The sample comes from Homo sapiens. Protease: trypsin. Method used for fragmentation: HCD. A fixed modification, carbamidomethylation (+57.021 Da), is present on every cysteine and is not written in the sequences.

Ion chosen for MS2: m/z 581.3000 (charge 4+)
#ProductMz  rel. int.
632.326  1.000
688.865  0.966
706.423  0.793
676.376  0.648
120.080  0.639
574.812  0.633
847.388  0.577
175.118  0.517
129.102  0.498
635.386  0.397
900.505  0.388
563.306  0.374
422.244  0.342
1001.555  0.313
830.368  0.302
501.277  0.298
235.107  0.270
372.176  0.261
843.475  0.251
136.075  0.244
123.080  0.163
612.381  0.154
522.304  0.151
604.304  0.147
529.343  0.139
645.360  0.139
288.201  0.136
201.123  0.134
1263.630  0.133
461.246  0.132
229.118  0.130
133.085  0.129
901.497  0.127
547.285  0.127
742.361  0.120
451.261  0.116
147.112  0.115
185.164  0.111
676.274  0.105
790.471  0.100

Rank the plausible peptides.
[+43.0058]-KFDLGQDVIDFTGHALALYR
Assignment confidence: 99%
Other possibilities: nothing close

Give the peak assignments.
imm F: 120.08
imm Y: 136.08
y1: 175.12
int(DL-CO): 201.12
int(DL): 229.12
y7 2+: 422.24
y3: 451.26
y9 2+: 501.28
y4: 522.30
b4: 547.29
y10 2+: 574.81
b5: 604.30
y11 2+: 632.33
y5: 635.39
y12 2+: 688.87
y6: 706.42
b7-NH3: 830.37
y7: 843.48
b7: 847.39
y8: 900.51
y9: 1001.56
y11: 1263.63

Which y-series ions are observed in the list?
y1, y3, y4, y5, y6, y7, y8, y9, y10, y11 and y12.

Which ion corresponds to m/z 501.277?
Ion y9 2+ is the peak at m/z 501.277: the last 9 residues (TGHALALYR), charge 2+.

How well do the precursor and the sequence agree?
Using the theoretical m/z of 581.3024, one obtains an error of -4.1 ppm.

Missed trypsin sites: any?
The number of missed sites is 1: after K1.